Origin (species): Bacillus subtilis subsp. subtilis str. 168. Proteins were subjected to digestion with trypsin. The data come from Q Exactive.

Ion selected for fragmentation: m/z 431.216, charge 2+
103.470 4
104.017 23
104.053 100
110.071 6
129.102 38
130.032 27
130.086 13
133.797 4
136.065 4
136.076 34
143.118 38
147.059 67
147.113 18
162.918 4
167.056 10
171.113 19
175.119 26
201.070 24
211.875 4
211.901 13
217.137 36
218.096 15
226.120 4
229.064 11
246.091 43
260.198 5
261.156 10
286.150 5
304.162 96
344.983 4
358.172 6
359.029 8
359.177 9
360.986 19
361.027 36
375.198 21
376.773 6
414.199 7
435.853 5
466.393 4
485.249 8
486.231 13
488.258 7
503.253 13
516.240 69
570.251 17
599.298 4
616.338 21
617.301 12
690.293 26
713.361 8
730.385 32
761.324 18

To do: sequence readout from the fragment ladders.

The precursor ion at m/z 431.216 carries charge 2+, so its neutral mass is 860.417 Da.

For the y series, read from the C-terminus and start from water plus a proton (19.018):
y1 147.113: +128.095 = K
y2 261.156: +114.043 = N
y3 375.198: +114.042 = N
y4 503.253: +128.055 = Q
y5 616.338: +113.085 = L/I
y6 730.385: +114.047 = N
Whole peptide (MH+) minus the last y ion: 131.04 = M

From a start of one proton (1.007), the b ions read from the N-terminal end:
b2 246.091: +245.084 = perhaps M + N (order unknown)
b3 359.177: +113.086 = L/I

The sequence assigned to this spectrum is MNLQNNK, and its computed mass is 860.417 Da. The steps do not tell L from I, so the letters chosen there are not shown by the ladders.

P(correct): 0.99
Assigned peaks: 104.053 imm(M); 129.102 y1-H2O; 130.086 y1-NH3; 147.113 y1; 218.096 a2; 229.064 b2-NH3; 246.091 b2; 261.156 y2; 358.172 y3-NH3; 359.177 b3; 375.198 y3; 485.249 y4-H2O; 486.231 y4-NH3; 503.253 y4; 616.338 y5; 713.361 y6-NH3; 730.385 y6